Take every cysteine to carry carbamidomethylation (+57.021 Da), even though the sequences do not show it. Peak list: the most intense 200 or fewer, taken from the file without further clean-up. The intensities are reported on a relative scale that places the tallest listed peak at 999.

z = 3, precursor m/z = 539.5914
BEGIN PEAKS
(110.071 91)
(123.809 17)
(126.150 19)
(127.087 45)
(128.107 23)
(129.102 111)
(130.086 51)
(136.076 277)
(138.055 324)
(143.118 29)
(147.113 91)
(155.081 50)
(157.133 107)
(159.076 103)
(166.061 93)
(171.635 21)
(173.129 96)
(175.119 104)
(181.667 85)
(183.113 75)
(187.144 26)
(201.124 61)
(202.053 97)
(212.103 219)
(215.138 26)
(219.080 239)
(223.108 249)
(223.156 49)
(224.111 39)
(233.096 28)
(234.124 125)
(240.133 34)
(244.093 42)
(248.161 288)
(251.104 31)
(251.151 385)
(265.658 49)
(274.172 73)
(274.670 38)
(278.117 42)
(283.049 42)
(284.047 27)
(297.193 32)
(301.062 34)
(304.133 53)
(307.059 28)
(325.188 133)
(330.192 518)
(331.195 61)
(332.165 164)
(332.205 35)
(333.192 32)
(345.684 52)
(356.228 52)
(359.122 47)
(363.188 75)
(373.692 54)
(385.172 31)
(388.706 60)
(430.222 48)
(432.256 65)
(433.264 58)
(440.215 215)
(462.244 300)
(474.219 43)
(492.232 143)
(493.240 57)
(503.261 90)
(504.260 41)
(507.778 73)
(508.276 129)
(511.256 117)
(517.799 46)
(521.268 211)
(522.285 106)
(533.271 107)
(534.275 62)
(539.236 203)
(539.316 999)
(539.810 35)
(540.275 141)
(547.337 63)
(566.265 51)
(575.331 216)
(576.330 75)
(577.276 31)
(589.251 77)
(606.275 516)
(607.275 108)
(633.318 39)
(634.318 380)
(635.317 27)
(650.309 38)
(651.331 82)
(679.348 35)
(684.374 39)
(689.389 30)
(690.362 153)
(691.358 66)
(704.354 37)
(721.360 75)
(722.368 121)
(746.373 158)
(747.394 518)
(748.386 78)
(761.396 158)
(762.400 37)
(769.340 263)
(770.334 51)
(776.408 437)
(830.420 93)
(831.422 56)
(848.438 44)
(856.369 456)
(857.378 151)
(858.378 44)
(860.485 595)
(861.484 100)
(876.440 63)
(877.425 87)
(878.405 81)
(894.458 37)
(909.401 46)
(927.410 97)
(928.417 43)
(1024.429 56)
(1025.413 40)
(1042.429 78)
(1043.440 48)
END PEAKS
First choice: IHPNIN[Deamidated]ASYNEDTK (confidence 99%)
Modifications: deamidation on N6
Molecular formula: C69H105N19O26
Calculated mass: 1615.7478 Da
Precursor mass error: +2.8 ppm
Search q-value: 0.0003
Protein match: Dihydrolipoyllysine-residue acetyltransferase component of pyruvate dehydrogenase complex (dlaT, P9WIS7)
Organism: Mycobacterium tuberculosis
Annotation:
- 110.071: immonium H
- 129.102: y1-H2O+
- 130.086: y1-NH3+
- 136.076: immonium Y
- 147.113: y1+
- 223.156: a2+
- 248.161: y2+
- 251.151: b2+
- 325.188: internal-PNI
- 330.192: b3-H2O+
- 331.195: b3-H2O+ M+1
- 345.684: b6++
- 359.122: internal-NED
- 363.188: y3+
- 385.172: y6++
- 440.215: internal-PNIN[Deamidated]
- 462.244: b4+
- 474.219: y4-H2O+
- 492.232: y4+
- 493.240: y4+ M+1
- 547.337: a5+
- 575.331: b5+
- 576.330: b5+ M+1
- 589.251: y5-NH3+
- 606.275: y5+
- 607.275: y5+ M+1
- 690.362: b6+
- 761.396: b7+
- 762.400: b7+ M+1
- 769.340: y6+
- 830.420: b8-H2O+
- 831.422: b8-H2O+ M+1
- 848.438: b8+
- 856.369: y7+
- 857.378: y7+ M+1
- 858.378: y7+ M+2
- 909.401: y8-H2O+
- 927.410: y8+
- 928.417: y8+ M+1
- 1024.429: y9-H2O+
- 1025.413: y9-NH3+
- 1042.429: y9+
- 1043.440: y9+ M+1

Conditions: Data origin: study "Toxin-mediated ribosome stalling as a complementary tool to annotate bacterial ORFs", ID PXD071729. The specimen is from Mycobacterium tuberculosis H37Rv. Cleaved with trypsin. The data come from Orbitrap Eclipse.